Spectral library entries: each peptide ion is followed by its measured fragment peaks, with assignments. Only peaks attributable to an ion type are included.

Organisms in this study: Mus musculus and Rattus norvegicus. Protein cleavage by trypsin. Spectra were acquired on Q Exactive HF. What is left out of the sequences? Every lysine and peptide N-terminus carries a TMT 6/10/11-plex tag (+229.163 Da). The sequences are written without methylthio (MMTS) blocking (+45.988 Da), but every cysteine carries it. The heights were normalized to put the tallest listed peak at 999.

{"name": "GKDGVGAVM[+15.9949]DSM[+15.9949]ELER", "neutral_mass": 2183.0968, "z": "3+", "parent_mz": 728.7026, "m_z": [158.091,175.118,230.169,304.159,380.239,408.750,417.243,458.284,486.794,522.313,571.848,702.878,707.369,716.354,780.351], "RelativeIntensity": [30,146,271,24,254,17,53,24,113,89,64,34,999,22,26], "ion": ["y1-NH3","y1","cleaved tag","y2","b3++","b4++","y3","b5++","b6++","b7++","b8++","b10++","precursor-CH4SO+++","y6-CH4SO","y6"]}
Confidence: confident, 99%

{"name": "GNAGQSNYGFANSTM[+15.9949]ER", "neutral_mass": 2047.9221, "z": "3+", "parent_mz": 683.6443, "m_z": [120.080,136.075,158.091,175.118,186.087,230.169,287.190,373.238,401.232,444.274,472.269,529.291,629.354,657.347,689.319,744.381,753.314,760.351,824.354,858.422,964.444,1028.443,1078.509], "RelativeIntensity": [961,939,181,404,169,736,203,218,999,349,655,658,200,537,277,199,276,346,360,625,499,336,187], "ion": ["immonium F","immonium Y","y1-NH3","y1","NA internal","cleaved tag","b1","a2","b2","a3","b3","b4","a5","b5","y6-CH4SO","b6","y6","y7-CH4SO","y7","b7","y9-CH4SO","y9","b9"]}
Confidence: confident, 99%